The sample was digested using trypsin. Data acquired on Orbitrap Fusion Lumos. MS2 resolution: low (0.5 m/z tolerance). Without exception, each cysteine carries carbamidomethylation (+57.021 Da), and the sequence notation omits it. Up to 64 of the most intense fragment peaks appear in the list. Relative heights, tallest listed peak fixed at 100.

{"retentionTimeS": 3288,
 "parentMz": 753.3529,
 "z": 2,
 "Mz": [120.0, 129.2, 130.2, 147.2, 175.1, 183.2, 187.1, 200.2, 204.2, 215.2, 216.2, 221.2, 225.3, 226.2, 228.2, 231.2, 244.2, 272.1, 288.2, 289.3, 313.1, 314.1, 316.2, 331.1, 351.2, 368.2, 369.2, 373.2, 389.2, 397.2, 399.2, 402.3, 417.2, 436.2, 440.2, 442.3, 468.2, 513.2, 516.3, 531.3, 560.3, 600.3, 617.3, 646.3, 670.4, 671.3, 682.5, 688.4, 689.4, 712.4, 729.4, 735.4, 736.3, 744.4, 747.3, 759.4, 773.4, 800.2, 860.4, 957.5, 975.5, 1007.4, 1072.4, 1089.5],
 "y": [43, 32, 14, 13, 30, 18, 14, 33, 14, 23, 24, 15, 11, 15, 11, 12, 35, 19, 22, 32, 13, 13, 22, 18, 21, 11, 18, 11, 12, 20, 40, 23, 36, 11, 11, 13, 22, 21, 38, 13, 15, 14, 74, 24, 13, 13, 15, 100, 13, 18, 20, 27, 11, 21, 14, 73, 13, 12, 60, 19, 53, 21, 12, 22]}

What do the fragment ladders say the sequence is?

Taking the precursor at m/z 753.3529 with its charge of 2+, we get a neutral mass of 1504.691 Da.

We read the y series from the C-terminus, starting from water plus a proton (19.018):
y1 175.1: +156.1 = R
y2 289.3: +114.2 = N
y3 402.3: +113.0 = L/I
y4 516.3: +114.0 = N
y5 617.3: +101.0 = T
y6 688.4: +71.1 = A
y7 759.4: +71.0 = A
y8 860.4: +101.0 = T
y9 975.5: +115.1 = D
y10 1089.5: +114.0 = N
Intact peptide (MH+) less the final y ion: 416.2 = a stretch that the mass alone does not identify

The b-ion series, read from the N-terminus, with a start of 1.007 (one proton):
b 316.2: +315.2 = perhaps E + W (order unknown)
b 417.2: +101.0 = T
b 531.3: +114.1 = N
b 646.3: +115.0 = D
b 747.3: +101.0 = T

What the steps support is <315.2>TNDTAATNLNR; they leave the rest open. I and L are not distinguished.

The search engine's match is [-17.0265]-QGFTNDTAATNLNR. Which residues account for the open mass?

[-17.0265]-QGF accounts for the 315.2 gap (calc. 315.122).
Calculated mass 1504.691 Da; observed 1504.691 Da.

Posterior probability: 99%
Matched peaks: 120.0 is F immonium, 175.1 is y1, 272.1 is y2-NH3, 288.2 is a3, 289.3 is y2, 316.2 is b3, 389.2 is a4, 399.2 is b4-H2O, 402.3 is y3, 417.2 is b4, 513.2 is b5-H2O, 516.3 is y4, 531.3 is b5, 617.3 is y5, 646.3 is b6, 670.4 is y6-H2O, 671.3 is y6-NH3, 688.4 is y6, 689.4 is y6 M+1, 729.4 is b7-H2O, 744.4 is parent-H2O^2+, 747.3 is b7, 759.4 is y7, 860.4 is y8, 957.5 is y9-H2O, 975.5 is y9, 1089.5 is y10